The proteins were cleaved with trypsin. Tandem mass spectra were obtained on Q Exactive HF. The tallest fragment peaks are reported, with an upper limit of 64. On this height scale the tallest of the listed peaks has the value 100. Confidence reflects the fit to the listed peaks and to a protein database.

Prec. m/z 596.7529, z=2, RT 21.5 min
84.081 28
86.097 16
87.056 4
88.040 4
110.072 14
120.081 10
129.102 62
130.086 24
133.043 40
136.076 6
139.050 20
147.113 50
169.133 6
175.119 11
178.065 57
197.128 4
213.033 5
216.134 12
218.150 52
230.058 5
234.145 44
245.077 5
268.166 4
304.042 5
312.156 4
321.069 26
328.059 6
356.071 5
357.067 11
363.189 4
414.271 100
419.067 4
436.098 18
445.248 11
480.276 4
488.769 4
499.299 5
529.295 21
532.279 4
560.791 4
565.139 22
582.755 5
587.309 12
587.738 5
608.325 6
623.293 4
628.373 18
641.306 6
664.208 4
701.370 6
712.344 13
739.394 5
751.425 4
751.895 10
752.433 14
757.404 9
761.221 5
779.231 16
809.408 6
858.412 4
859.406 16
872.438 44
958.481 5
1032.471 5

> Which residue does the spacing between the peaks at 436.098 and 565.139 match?
The match is glutamate (E): gap 129.041, residue mass 129.043.

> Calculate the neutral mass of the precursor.
The calculation (m/z − 1.00728) × 2 returns 1191.491 Da.

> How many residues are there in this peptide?
Residues: 10.

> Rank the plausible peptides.
C[Carbamidomethyl]C[Carbamidomethyl]DEVDPVAK, probability 99%

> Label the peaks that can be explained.
| m/z | ion |
|---|---|
| 147.113 | y1 +K |
| 218.150 | y2 +A |
| 414.271 | y4 +PV |
| 529.295 | y5 +D |
| 628.373 | y6 +V |
| 757.404 | y7 +E |
| 872.438 | y8 +D |
| 1032.471 | y9 +C[Carbamidomethyl] |
| 321.069 | b2 +C[Carbamidomethyl]C[Carbamidomethyl] |
| 436.098 | b3 +D |
| 565.139 | b4 +E |
| 664.208 | b5 +V |
| 779.231 | b6 +D |
| 129.102 | y1-H2O |
| 130.086 | y1-NH3 |
| 739.394 | y7-H2O |
| 761.221 | b6-H2O |
| 133.043 | a1 |
| 169.133 | internal PV-CO |
| 197.128 | internal PV |
| 245.077 | internal DE |
| 268.166 | internal PVA |
| 312.156 | internal VDP |
| 84.081 | Imm-K-NH3 |
| 88.040 | Imm-D |

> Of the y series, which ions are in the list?
y1, y2, y4, y5, y6, y7, y8 and y9.

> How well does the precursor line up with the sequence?
With a calculated m/z of 596.7523, the error comes to +1.0 ppm.

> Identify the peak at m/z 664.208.
m/z 664.208 is identified as b5, representing the first 5 residues (CCDEV), charge 1+.